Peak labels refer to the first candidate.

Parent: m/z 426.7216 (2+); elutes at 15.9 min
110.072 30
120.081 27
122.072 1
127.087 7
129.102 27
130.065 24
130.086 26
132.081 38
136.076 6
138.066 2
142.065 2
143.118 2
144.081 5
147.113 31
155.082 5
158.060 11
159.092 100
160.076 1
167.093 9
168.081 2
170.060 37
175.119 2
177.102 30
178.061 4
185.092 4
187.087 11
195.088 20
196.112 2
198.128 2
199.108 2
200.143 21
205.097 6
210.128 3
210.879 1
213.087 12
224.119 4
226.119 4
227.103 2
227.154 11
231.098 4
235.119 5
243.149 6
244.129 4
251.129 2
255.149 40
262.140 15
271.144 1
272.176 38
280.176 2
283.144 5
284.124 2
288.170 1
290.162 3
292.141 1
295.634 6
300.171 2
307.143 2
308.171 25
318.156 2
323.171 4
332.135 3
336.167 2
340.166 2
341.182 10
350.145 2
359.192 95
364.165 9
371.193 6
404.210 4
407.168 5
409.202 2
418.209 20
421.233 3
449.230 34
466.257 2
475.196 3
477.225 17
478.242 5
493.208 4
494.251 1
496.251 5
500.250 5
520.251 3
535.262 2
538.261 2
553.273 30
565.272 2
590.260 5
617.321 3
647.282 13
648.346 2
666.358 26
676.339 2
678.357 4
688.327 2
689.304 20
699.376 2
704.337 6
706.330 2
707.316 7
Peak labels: y1 +K (147.113), y2 +D (262.140), y3 +P (359.192), y4 +H (496.251), y5 +G (553.273), y6 +L (666.358), b2 +WL (300.171), b4 +GH (494.251), b6 +PD (706.330), y1-H2O (129.102), y1-NH3 (130.086), y2-H2O (244.129), y3-H2O (341.182), y4-H2O (478.242), y5-H2O (535.262), y6-H2O (648.346), a2 (272.176), a4 (466.257), p-NH3++ (418.209), internal GH-CO (167.093), internal PD-CO (185.092), internal GH (195.088), internal PD (213.087), internal HP (235.119), internal GHP (292.141), internal LGH (308.171), internal HPD (350.145), internal GHPD (407.168), immonium H (110.072), immonium W (159.092)
Ranked matches:
* WLGHPDK | 99%
Modified residues: none | Calculated mass: 851.4290 Da | Precursor mass error: -0.4 ppm | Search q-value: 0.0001 | Source protein: Myelin proteolipid protein (PLP1, P60201) | Protein positions: 145-151 | Precursor neutral mass: 851.429 Da | Stretches of unproven order: none

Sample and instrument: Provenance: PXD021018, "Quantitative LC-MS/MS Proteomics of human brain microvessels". The biological source of the sample is Homo sapiens. The sample: material: brain microvessels; extract: tryptic peptides (FASP). Digestion: trypsin. Fragmentation: HCD; instrument: Q Exactive HF.